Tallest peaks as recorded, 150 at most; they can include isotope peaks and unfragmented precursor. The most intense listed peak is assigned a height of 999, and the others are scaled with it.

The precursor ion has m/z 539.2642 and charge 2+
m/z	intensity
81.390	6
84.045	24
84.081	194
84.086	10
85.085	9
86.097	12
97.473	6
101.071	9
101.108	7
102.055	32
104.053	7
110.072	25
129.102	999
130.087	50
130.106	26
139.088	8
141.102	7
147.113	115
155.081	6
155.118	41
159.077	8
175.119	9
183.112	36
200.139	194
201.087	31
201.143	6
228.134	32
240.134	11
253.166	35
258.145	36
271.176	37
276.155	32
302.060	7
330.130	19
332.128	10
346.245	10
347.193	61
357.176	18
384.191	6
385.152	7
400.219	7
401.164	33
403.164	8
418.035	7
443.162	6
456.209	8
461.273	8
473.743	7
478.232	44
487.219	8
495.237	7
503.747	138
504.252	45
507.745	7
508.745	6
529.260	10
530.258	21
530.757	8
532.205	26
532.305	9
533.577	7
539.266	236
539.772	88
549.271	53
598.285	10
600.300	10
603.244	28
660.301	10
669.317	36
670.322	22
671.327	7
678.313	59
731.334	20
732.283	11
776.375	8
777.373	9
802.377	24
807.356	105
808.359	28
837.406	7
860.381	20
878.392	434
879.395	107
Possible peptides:
- AKAEEAMAEK 0.99
Modified residues: none; Elemental formula: C44H76N12O17S; Precursor mass error: -3.1 ppm; Matched intensity: 88%; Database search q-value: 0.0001; Order not fixed by the main ion series: none
Matched peaks: imm(E-H2O) at 84.045, imm(K-NH3) at 84.081, imm(K-NH3) isotope at 85.085, imm(K) at 101.108, imm(E) at 102.055, imm(M) at 104.053, y1-H2O at 129.102, y1-NH3 at 130.087, y1-H2O isotope at 130.106, y1 at 147.113, b2-NH3 at 183.112, b2 at 200.139, internal AE at 201.087, b2 isotope at 201.143, b3-H2O at 253.166, y2-H2O at 258.145, b3 at 271.176, y2 at 276.155, internal AEE at 330.130, internal EAM at 332.128, y3 at 347.193, b4 at 400.219, internal AEEA at 401.164, internal EAMA at 403.164, y4 at 478.232, y9-NH3 2+ at 495.237, y9 2+ at 503.747, y9 2+ isotope at 504.252, b5 at 529.260, p-H2O 2+ at 530.258, p-H2O 2+ isotope at 530.757, p 2+ at 539.266, p 2+ isotope at 539.772, y5 at 549.271, b6 at 600.300, y6-H2O at 660.301, y6 at 678.313, b7 at 731.334, b8 at 802.377, y7 at 807.356, y7 isotope at 808.359, y8-H2O at 860.381, y8 at 878.392, y8 isotope at 879.395

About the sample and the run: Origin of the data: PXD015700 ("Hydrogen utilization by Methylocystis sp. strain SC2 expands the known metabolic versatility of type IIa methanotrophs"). The biological source of the sample is Methylocystis hydrogenophila. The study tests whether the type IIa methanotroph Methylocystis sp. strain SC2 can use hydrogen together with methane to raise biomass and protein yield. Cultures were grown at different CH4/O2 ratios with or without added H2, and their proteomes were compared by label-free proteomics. Sample details: strain: SC2; material: cells. Proteins were digested with trypsin. Acquisition was done on Q Exactive.